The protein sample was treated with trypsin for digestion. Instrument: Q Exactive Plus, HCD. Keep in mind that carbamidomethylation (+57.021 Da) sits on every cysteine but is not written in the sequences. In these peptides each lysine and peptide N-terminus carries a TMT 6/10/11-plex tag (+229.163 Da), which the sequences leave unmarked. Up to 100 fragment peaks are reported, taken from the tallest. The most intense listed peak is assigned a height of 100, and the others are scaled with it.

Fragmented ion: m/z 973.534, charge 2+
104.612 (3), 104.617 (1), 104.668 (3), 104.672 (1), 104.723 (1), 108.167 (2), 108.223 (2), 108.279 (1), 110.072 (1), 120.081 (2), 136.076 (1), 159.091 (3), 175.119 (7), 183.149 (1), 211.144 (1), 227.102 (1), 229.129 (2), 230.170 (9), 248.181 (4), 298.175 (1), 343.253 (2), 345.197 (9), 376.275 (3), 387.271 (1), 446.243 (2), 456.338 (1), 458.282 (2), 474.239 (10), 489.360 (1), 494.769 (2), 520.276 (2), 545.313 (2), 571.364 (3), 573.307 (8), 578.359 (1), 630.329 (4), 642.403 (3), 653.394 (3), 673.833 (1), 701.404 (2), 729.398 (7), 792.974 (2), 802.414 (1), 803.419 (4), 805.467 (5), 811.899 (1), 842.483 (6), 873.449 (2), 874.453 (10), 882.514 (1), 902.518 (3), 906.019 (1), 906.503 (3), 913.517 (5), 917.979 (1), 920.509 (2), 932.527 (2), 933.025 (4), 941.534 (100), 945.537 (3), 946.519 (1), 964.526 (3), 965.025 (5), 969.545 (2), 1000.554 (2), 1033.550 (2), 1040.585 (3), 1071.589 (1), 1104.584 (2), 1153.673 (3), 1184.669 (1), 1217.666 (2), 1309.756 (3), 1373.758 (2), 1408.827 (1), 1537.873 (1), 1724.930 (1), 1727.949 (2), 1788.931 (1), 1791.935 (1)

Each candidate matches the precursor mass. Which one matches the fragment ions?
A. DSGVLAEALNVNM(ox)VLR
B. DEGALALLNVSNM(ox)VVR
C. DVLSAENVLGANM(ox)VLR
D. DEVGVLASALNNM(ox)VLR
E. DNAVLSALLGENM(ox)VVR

D; DEVGVLASALNNM(ox)VLR.

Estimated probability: 99%
Peak labels:
mz,ion
175.119,y1
387.271,y3
946.519,y8
1033.550,y9
1104.584,y10
1217.666,y11
1373.758,y13
345.197,b1
474.239,b2
573.307,b3
630.329,b4
729.398,b5
842.483,b6
913.517,b7
1000.554,b8
1071.589,b9
1184.669,b10
882.514,y8-CH4SO
969.545,y9-CH4SO
1040.585,y10-CH4SO
1153.673,y11-CH4SO
1309.756,y13-CH4SO
1408.827,y14-CH4SO
1537.873,y15-CH4SO
446.243,a2
545.313,a3
701.404,a5
941.534,precursor-CH4SO++
964.526,precursor-H2O++
965.025,precursor-NH3++
230.170,tag ion